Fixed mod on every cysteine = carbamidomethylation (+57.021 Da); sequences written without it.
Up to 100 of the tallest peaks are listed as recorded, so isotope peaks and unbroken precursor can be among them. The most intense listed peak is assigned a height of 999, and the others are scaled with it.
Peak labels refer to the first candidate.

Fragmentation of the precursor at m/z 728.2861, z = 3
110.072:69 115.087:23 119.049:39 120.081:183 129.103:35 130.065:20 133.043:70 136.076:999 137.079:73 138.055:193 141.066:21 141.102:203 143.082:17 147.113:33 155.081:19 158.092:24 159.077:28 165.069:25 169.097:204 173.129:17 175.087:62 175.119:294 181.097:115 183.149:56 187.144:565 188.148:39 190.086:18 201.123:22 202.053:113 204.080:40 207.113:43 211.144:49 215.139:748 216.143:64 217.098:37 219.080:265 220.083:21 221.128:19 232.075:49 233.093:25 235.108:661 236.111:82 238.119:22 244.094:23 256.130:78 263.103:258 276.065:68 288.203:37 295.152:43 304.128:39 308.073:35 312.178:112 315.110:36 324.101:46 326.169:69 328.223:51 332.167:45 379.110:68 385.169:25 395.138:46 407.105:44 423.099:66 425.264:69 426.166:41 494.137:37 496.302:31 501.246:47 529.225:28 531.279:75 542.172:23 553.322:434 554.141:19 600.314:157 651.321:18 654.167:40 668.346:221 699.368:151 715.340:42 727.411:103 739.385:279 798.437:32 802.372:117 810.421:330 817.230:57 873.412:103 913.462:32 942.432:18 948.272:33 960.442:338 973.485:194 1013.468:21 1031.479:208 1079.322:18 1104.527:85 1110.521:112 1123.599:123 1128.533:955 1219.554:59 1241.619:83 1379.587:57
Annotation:
175.12 → y1 +R
312.18 → y2 +H
425.26 → y3 +I
496.30 → y4 +A
553.32 → y5 +G
668.35 → y6 +D
739.39 → y7 +A
810.42 → y8 +A
973.49 → y9 +Y
1104.53 → y10 +M
1219.55 → y11 +D
1379.59 → y12 +C
263.10 → b2 +DF
426.17 → b3 +Y
1079.32 → b8
158.09 → y1-NH3
295.15 → y2-NH3
651.32 → y6-NH3
326.17 → y6-NH3 2+
235.11 → a2
115.09 → AA-CO internal
143.08 → AA internal
204.08 → CA-CO internal
219.08 → AM(ox) internal
232.08 → CA internal
244.09 → ADG internal
276.07 → CD internal
308.07 → M(ox)C internal
324.10 → YC internal
379.11 → CAM(ox) internal
395.14 → YCA internal
407.11 → CDM internal
423.10 → M(ox)CD internal
494.14 → AM(ox)CD internal
542.17 → YCAM(ox) internal
554.14 → M(ox)CDM internal
110.07 → Imm-H
120.08 → Imm-F
133.04 → Imm-C(cam)
136.08 → Imm-Y
137.08 → Imm-Y 13C
220.08 → AM(ox) internal 13C
236.11 → a2 13C
Candidate: DFYCAM(ox)CDMYAADGAIHR - very high
Formula: C91H131N25O30S4 | Calculated mass: 2181.8377 Da | Share of listed intensity explained: 48% | Measured neutral mass: 2181.836 Da | Stretches of unproven order: D1-F2, C4-M6

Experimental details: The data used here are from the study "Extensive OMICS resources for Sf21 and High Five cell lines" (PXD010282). Species listed for the study: Spodoptera frugiperda and Trichoplusia ni. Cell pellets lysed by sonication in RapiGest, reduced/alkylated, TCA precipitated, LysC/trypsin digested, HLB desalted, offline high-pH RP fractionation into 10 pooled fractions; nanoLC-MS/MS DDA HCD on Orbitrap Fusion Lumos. Conditions of this sample: strain: Sf21; material: cells; extract: tryptic peptides, high pH reversed-phase prefractionated; method: MaxQuant Andromeda peak list, HCD FTMS. The protein sample was treated with trypsin for digestion. Charge deconvolution was applied to those fragments whose charge was readable.